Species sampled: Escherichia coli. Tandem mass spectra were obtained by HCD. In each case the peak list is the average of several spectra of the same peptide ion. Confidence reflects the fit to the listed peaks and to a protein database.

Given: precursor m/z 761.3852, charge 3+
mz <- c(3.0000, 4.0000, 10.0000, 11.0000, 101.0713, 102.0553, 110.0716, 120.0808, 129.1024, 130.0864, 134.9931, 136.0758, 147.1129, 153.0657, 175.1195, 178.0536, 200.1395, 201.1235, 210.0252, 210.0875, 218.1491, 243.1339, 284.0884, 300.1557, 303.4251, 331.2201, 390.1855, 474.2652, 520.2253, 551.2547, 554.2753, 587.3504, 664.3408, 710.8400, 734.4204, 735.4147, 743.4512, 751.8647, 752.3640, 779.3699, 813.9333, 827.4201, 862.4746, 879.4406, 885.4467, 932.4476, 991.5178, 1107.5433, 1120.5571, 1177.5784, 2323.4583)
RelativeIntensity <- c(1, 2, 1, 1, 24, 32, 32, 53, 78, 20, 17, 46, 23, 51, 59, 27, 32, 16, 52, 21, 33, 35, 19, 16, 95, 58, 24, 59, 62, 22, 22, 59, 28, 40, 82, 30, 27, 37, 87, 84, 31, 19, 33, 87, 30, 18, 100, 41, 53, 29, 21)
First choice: LGEHNIDVLEGNEQFINAAK[Propionamide]
Confidence in the match: 99%
Next best: none found
Mods: propionamide on K20; Intensity explained: 46%; Bonds covered: 12 of 19; Order not shown by the fragments: L1-E3, H4-N5, V8-L9, N12-E13, N17-A19
Interpreted peaks: Q immonium 101.0713, E immonium 102.0553, H immonium 110.0716, F immonium 120.0808, y1-H2O 200.1395, y1-NH3 201.1235, y1 218.1491, int. LE 243.1339, b3 300.1557, b7^2+ 390.1855, y4 474.2652, b5 551.2547, y5 587.3504, b6 664.3408, b13^2+ 710.8400, y6 734.4204, y6 isotope 735.4147, b7 779.3699, y7 862.4746, b9 991.5178, b10 1120.5571, b11 1177.5784